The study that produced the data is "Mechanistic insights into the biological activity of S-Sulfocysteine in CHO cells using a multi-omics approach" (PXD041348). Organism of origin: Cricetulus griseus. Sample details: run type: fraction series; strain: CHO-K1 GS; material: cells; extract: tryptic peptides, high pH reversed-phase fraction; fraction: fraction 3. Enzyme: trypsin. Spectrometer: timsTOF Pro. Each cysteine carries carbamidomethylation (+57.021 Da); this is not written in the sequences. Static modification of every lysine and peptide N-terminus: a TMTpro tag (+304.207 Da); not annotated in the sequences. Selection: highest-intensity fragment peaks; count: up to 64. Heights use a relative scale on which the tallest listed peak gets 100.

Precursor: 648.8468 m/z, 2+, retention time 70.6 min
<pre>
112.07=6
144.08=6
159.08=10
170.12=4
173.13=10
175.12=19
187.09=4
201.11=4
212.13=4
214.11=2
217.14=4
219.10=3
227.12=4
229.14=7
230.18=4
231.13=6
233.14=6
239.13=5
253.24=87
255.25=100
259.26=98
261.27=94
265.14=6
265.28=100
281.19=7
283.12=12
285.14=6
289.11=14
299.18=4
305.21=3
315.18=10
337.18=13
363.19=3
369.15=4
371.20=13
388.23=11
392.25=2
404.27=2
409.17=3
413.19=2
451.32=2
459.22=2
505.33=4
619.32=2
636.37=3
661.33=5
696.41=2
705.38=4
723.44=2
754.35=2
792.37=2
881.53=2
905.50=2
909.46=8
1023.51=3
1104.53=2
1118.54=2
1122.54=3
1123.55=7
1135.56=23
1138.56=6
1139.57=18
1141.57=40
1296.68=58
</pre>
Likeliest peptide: SLMSADNVR
Match confidence: 90%
Elemental formula: C47[13C]7H94N14[15N]2O18S; Calculated mass: 1295.6828 Da; Mass error: -2.9 ppm; Backbone bonds with an ion: 6 of 8; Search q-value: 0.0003; Order taken from the database: S4-D6
Peak identities: y1+ at 175.12; whole tag at 305.21; y3-NH3+ at 371.20; y3+ at 388.23; b1+ at 392.25; b2+ at 505.33; b3+ at 636.37; y6+ at 661.33; y7+ at 792.37; b6+ at 909.46; b7+ at 1023.51; prec+ at 1296.68